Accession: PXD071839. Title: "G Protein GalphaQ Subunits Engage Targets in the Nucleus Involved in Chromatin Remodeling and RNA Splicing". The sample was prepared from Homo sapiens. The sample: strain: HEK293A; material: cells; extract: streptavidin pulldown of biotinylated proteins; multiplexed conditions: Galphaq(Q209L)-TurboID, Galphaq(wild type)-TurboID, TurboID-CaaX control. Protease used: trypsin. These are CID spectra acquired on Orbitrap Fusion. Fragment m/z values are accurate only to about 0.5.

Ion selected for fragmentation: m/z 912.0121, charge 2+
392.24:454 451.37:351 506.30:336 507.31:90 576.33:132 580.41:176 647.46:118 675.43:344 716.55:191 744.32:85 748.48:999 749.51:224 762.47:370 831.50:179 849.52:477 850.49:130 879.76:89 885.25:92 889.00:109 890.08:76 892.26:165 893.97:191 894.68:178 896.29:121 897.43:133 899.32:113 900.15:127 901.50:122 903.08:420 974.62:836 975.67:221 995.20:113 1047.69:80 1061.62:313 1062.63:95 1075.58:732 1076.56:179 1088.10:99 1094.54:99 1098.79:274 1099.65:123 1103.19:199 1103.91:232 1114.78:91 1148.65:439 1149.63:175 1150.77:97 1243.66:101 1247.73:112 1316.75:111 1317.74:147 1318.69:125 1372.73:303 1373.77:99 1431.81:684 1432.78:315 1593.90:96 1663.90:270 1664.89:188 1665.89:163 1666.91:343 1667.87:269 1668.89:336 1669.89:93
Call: [TMTpro]-SPSVSSPEPAEK[TMTpro] 0.99
PTMs: a TMTpro tag on the N-terminus and a TMTpro tag on K12; Monoisotopic mass: 1821.9969 Da; Precursor mass error: +7.0 ppm; Intensity explained: 65%; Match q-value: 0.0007; Measured neutral mass: 1822.010 Da
Peak annotations:
392.24  b1
451.37  y1
576.33  b3
580.41  y2
647.46  a4
675.43  b4
716.55  y11++
748.48  y4
749.51  y4 isotope
762.47  b5
831.50  b6-H2O
849.52  b6
850.49  b6 isotope
903.08  prec-H2O++
974.62  y6
975.67  y6 isotope
1047.69  a8
1061.62  y7
1062.63  y7 isotope
1075.58  b8
1076.56  b8 isotope
1148.65  y8
1149.63  y8 isotope
1243.66  b10
1247.73  y9
1316.75  y10-H2O
1317.74  y10-NH3
1318.69  y10-NH3 isotope
1372.73  b11
1373.77  b11 isotope
1431.81  y11
1432.78  y11 isotope